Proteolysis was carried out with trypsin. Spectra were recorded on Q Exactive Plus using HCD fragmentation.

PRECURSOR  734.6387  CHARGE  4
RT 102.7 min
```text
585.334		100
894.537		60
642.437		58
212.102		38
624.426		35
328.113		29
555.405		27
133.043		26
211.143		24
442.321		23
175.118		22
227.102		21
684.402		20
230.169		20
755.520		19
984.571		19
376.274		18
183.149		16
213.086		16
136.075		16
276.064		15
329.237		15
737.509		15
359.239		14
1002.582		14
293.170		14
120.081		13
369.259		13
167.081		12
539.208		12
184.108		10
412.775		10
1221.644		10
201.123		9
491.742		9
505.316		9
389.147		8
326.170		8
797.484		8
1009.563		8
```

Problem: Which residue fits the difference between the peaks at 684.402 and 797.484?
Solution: The residue matching the gap of 113.082 is leucine or isoleucine (L/I), residue mass 113.084.

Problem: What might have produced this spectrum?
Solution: [+229.1629]-VLLSIC[+57.0215]SLLC[+57.0215]DPNPDDPLVPEIAR
Chance of being right: 99%

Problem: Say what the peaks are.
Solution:
585.334,y5
894.537,y8
642.437,b4
212.102,int PN
624.426,b4-H2O
328.113,int PDD
555.405,b3
133.043,immonium C(cam)
211.143,int PL
442.321,b2
175.118,y1
227.102,int PE
684.402,y6
230.169,intact tag
755.520,b5
984.571,b7-H2O
183.149,int PL-CO
213.086,int DP
276.064,int C[+57.0215]D
329.237,b1
737.509,b5-H2O
359.239,y3
1002.582,b7
293.170,y5++
539.208,int PNPDD
184.108,int PN-CO
1221.644,y11
201.123,int LS
389.147,int LC[+57.0215]D
326.170,int DPL
797.484,y7
1009.563,y9